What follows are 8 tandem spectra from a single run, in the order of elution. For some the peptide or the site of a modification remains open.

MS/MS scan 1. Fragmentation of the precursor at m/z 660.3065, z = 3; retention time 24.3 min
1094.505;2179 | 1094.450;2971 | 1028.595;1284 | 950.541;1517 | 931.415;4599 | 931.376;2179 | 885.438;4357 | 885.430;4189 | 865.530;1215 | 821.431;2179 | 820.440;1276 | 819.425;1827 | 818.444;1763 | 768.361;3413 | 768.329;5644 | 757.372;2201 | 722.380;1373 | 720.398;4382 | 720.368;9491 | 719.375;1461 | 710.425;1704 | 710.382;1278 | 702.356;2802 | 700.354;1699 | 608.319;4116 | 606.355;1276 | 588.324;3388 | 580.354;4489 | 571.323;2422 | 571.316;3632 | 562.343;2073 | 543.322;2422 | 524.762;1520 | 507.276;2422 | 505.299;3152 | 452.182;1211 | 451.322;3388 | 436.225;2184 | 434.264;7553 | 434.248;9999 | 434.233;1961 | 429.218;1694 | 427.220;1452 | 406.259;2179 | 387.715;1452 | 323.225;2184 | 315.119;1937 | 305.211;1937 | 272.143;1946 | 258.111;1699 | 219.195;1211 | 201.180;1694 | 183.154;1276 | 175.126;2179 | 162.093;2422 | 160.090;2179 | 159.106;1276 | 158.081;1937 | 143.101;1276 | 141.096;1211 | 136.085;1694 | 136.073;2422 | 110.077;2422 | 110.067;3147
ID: (itraq8)-EHEGQYYC(cam)TAFNR
ID confidence: very strong, 99%
PTMs: an iTRAQ 8-plex tag on the N-terminus and carbamidomethylation on C8 | Protein: Platelet endothelial cell adhesion molecule (PECAM1, A0ABI7ZV61) | Organism: Felis catus | Neutral mass: 1977.898 Da | Residues whose order the peaks leave open: F11-R13
Labelled peaks: 305.211 -> tag ion, 406.259 -> a1, 434.248 -> b1, 436.225 -> y3, 507.276 -> y4, 524.762 -> b6^2, 543.322 -> a2, 571.316 -> b2, 608.319 -> y5, 700.354 -> b3, 757.372 -> b4, 768.361 -> y6, 885.438 -> b5, 931.415 -> y7

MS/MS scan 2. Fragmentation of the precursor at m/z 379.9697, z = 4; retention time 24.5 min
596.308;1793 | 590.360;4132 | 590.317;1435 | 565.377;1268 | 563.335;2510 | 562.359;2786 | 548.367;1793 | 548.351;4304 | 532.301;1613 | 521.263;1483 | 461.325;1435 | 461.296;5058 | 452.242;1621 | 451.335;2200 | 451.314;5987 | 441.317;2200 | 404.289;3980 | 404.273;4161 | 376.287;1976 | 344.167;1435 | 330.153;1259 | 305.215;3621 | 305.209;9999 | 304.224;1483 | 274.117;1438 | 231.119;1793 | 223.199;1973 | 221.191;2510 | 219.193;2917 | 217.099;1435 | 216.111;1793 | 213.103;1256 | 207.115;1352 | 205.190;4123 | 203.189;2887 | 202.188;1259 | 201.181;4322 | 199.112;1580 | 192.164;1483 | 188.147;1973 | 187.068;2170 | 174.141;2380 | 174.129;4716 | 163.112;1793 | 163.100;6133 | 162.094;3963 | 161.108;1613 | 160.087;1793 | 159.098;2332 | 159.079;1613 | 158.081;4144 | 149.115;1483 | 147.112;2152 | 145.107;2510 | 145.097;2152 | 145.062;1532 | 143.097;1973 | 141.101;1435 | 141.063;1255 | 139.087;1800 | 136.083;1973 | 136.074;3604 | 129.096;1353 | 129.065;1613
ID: (itraq8)-M(ox)SGYPLPK(itraq8)
ID confidence: strong, 90%
PTMs: an iTRAQ 8-plex tag on the N-terminus, oxidation on M1 and an iTRAQ 8-plex tag on K8 | Protein: Titin (TTN, A0ABI8A553) | Organism: Felis catus | Neutral mass: 1515.850 Da | Residues whose order the peaks leave open: S2-G3, Y4-L6
Labelled peaks: 136.074 -> Y immonium, 305.209 -> tag ion, 451.314 -> y1, 452.242 -> b1, 461.296 -> y5^2, 521.263 -> b2-18, 532.301 -> b3-64, 548.367 -> y2, 596.308 -> b3

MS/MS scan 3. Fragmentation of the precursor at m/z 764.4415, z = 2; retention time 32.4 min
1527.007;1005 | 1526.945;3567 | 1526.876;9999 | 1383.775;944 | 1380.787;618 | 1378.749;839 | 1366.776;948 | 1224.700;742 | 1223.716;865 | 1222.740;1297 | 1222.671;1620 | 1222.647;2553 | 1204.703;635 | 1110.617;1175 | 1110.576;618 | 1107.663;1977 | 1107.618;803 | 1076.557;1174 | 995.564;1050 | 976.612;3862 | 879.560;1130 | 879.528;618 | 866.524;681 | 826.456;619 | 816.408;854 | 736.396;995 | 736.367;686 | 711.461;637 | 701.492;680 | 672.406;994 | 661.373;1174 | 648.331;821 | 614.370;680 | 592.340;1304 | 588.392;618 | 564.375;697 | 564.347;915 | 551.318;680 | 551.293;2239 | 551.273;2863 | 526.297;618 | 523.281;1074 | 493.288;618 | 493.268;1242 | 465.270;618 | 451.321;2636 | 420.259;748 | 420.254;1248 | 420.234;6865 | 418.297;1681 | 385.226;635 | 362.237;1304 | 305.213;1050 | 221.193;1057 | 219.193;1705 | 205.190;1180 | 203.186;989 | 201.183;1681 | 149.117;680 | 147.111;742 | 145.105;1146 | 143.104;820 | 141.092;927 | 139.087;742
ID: (itraq8)-VM(ox)EHFIK(itraq8)
ID confidence: weak, 45%
Neutral mass: 1526.868 Da
Labelled peaks: 305.213 -> tag ion, 451.321 -> y1, 551.318 -> b2, 711.461 -> y3

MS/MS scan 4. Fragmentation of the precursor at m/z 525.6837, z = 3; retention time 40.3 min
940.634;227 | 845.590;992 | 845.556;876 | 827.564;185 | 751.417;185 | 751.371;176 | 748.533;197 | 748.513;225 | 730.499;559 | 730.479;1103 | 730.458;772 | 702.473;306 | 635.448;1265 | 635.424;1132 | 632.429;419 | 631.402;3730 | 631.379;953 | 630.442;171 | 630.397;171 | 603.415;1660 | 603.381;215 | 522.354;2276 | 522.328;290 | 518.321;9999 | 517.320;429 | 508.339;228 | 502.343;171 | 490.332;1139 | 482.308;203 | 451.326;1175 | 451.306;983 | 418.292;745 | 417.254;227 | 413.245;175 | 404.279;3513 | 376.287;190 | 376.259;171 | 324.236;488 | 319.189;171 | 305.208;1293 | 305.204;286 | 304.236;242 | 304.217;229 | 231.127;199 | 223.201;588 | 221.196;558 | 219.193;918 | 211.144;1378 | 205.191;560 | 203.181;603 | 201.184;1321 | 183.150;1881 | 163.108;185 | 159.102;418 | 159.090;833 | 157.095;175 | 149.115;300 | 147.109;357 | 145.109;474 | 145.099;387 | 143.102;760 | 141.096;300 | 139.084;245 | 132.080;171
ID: (itraq8)-VNIVPILAK(itraq8)
ID confidence: weak, 50%
Alternatives: (itraq8)-VNIVPLIAK(itraq8), weak, 50%
Leucine and isoleucine cannot be told apart here.
Neutral mass: 1574.029 Da
Labelled peaks (top candidate): 183.150 -> PI-28 internal, 211.144 -> PI internal, 376.287 -> a1, 404.279 -> b1, 451.326 -> y1, 490.332 -> a2, 518.321 -> b2, 522.354 -> y2, 603.415 -> a3, 631.402 -> b3, 635.448 -> y3, 730.479 -> b4, 748.533 -> y4, 845.590 -> y5

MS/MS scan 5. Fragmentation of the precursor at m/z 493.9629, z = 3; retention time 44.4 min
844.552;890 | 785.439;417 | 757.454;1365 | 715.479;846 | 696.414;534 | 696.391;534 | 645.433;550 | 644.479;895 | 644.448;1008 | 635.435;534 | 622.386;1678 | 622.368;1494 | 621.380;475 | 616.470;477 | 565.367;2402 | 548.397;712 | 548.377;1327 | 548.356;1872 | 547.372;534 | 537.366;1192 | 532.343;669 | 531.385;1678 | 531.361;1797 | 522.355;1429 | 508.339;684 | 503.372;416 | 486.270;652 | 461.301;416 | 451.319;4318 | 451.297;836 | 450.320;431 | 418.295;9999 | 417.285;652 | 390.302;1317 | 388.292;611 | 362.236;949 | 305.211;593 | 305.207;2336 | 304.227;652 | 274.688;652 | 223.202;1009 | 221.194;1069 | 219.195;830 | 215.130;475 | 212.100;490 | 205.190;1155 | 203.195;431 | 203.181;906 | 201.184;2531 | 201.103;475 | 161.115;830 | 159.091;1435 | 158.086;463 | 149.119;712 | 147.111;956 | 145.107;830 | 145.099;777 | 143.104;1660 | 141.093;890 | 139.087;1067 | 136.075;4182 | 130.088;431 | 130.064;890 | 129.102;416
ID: (itraq8)-IFGYFPK(itraq8)
ID confidence: very strong, 98%
PTMs: an iTRAQ 8-plex tag on the N-terminus and an iTRAQ 8-plex tag on K7 | Protein: SH3 domain-containing protein (MIA3, A0ABI7W3I9) | Organism: Felis catus | Neutral mass: 1478.867 Da | Residues whose order the peaks leave open: none
Labelled peaks: 136.075 -> Y immonium, 274.688 -> y2^2, 305.211 -> tag ion, 390.302 -> a1, 418.295 -> b1, 451.319 -> y1, 537.366 -> a2, 548.377 -> y2, 565.367 -> b2, 622.386 -> b3, 757.454 -> a4, 785.439 -> b4

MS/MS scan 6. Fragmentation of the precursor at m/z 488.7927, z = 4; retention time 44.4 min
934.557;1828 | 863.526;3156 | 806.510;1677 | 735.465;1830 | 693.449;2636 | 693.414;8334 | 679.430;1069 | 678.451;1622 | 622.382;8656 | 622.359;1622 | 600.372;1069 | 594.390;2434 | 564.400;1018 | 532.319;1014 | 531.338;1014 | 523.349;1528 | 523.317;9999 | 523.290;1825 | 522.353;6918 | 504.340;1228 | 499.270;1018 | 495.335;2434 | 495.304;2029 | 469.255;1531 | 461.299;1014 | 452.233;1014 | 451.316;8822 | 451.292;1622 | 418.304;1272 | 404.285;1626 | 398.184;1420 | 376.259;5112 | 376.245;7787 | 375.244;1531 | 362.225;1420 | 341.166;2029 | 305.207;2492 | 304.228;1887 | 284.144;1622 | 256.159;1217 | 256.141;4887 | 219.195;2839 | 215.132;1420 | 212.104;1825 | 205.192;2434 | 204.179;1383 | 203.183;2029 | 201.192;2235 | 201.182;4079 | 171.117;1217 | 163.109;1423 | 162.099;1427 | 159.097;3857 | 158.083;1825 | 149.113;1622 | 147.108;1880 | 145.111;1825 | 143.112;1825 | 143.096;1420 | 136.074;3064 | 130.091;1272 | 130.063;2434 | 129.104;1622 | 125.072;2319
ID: (itraq8)-AFVALGAPWGGVAK(itraq8)
ID confidence: very strong, 99%
PTMs: an iTRAQ 8-plex tag on the N-terminus and an iTRAQ 8-plex tag on K14 | Protein: Phospholipase A2 group XV (PLA2G15, A0ABI7W2X8) | Organism: Felis catus | Neutral mass: 1951.142 Da | Residues whose order the peaks leave open: P8-W9, G11-V12
Labelled peaks: 376.245 -> b1, 398.184 -> PWGG internal, 451.316 -> y1, 504.340 -> y2-18, 522.353 -> y2, 523.317 -> b2, 594.390 -> a3, 622.382 -> b3, 678.451 -> y4, 693.414 -> b4, 735.465 -> y5, 806.510 -> b5, 863.526 -> b6, 934.557 -> b7

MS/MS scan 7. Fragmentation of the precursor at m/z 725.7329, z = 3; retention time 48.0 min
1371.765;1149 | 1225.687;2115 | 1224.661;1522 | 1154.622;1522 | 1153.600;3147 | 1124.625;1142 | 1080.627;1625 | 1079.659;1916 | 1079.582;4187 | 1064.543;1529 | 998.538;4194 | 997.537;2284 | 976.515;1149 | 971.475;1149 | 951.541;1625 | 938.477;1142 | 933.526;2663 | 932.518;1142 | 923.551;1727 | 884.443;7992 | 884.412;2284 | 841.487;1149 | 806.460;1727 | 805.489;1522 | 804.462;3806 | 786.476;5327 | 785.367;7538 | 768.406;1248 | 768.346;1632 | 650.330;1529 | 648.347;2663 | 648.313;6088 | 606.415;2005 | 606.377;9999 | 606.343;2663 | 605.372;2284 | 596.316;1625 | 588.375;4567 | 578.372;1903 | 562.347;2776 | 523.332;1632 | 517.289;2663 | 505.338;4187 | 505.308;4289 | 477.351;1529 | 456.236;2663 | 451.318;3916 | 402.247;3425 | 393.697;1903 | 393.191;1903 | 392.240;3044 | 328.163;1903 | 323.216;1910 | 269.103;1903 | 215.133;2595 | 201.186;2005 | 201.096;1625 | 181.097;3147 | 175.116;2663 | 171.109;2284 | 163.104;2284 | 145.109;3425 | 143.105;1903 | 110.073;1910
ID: (itraq8)-SLTPTFAGVLVHMDNLR
ID confidence: very strong, 99%
PTMs: an iTRAQ 8-plex tag on the N-terminus | Protein: Hexose-6-phosphate dehydrogenase/glucose 1-dehydrogenase (H6PD, A0ABI8AH70) | Organism: Felis catus | Neutral mass: 2174.177 Da | Residues whose order the peaks leave open: P4-T5, G8-V9, M13-D14, N15-L16
Labelled peaks: 110.073 -> H immonium, 175.116 -> y1, 392.240 -> b1, 393.191 -> y6^2, 402.247 -> y3, 505.338 -> b2, 578.372 -> a3, 588.375 -> b3-18, 606.377 -> b3, 648.313 -> y5, 768.346 -> y6-17, 785.367 -> y6, 786.476 -> b5-18, 804.462 -> b5, 884.443 -> y7, 923.551 -> a6, 933.526 -> b6-18, 951.541 -> b6, 997.537 -> y8, 1079.582 -> y9-17, 1153.600 -> y10, 1224.661 -> y11

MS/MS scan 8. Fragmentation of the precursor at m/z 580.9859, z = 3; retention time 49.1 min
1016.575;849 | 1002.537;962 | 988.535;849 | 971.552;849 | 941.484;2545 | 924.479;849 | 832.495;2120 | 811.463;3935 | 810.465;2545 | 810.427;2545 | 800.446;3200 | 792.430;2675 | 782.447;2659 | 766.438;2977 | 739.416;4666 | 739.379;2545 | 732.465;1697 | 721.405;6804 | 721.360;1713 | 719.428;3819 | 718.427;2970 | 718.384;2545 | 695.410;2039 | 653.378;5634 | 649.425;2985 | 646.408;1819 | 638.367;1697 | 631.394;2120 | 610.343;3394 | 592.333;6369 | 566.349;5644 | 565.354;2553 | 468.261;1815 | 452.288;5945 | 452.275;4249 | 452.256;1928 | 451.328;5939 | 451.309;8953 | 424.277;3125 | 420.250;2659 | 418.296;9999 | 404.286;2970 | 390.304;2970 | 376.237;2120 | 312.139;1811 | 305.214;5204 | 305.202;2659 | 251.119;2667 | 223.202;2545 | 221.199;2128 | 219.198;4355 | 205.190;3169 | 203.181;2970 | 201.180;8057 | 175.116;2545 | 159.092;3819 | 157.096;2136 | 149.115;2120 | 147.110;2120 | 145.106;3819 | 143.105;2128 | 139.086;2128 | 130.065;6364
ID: (itraq8)-FWTAMFSDK(itraq8)
ID confidence: strong, 90%
PTMs: an iTRAQ 8-plex tag on the N-terminus and an iTRAQ 8-plex tag on K9 | Protein: 1-phosphatidylinositol 4-kinase (PI4KA, A0ABI8ADM1) | Organism: Felis catus | Neutral mass: 1739.936 Da | Residues whose order the peaks leave open: A4-M5, D8-K9
Labelled peaks: 159.092 -> W immonium, 305.214 -> tag ion, 452.275 -> b1, 566.349 -> y2, 638.367 -> b2, 653.378 -> y3, 721.405 -> b3-18, 739.416 -> b3, 782.447 -> y4-18, 792.430 -> b4-18, 800.446 -> y4, 941.484 -> b5, 1002.537 -> y6

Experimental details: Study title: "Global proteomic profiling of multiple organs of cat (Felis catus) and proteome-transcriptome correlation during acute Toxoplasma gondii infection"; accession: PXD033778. The material is from Felis catus. Experimental condition: time: 7 days post-infection. The digesting enzyme was trypsin. Note that the instrument was TripleTOF 5600.